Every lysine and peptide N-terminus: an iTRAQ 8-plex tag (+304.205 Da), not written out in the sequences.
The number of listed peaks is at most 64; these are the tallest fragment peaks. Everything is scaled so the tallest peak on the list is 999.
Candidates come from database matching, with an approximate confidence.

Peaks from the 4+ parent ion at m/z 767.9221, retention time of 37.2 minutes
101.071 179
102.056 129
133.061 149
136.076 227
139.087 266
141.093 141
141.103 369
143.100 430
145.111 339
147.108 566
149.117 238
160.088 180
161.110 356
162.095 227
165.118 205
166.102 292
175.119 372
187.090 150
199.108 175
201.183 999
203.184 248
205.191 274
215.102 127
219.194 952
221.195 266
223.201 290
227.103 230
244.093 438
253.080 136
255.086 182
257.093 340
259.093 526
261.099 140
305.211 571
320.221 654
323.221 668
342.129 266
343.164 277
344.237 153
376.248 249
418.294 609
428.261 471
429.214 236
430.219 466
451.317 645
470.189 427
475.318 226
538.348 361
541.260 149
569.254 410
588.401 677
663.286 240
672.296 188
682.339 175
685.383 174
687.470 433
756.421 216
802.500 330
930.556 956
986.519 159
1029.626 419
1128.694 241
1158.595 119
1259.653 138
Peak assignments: 451.32 [y1 +K], 538.35 [y2 +S], 685.38 [y3 +M(+15.99)], 756.42 [y4 +A], 986.52 [y6 +TE], 1158.60 [y8 +TA], 1259.65 [y9 +T], 418.29 [b1 +I], 475.32 [b2 +G], 588.40 [b3 +L], 687.47 [b4 +V], 802.50 [b5 +D], 930.56 [b6 +Q], 1029.63 [b7 +V], 1128.69 [b8 +V], 342.13 [PED internal], 343.16 [VDQ internal], 470.19 [PEDQ internal], 569.25 [PEDQV internal], 682.34 [PEDQVL internal], 101.07 [immonium Q], 102.06 [immonium E], 305.21 [intact tag]
Proposed sequence: IGLVDQVVPEDQVLTTATEAM(+15.99)SK
Match probability: 0.99
Elemental formula: C119[13C]14H226N32[15N]2O45S
Monoisotopic mass: 3067.6572 Da
Cleavages seen: 15 of 22
Protein: Enoyl-CoA delta isomerase 1, mitochondrial (A0A3Q1FJV8)
Residues: 218-240
Species: Acanthochromis polyacanthus

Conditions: Sample source (organism): Acanthochromis polyacanthus. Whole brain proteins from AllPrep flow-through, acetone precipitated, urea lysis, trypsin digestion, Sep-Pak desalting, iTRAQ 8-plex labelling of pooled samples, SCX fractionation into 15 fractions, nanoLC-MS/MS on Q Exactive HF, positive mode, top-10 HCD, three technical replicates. The sample: material: whole brain; time: juvenile, 5 weeks old; extract: protein, tryptic peptides, SCX fractionated; mixed channels: control and elevated CO2 (short-term, long-term, inter-generational) for sensitive and tolerant parental phenotypes. Protease used: trypsin. Spectra from Q Exactive HF.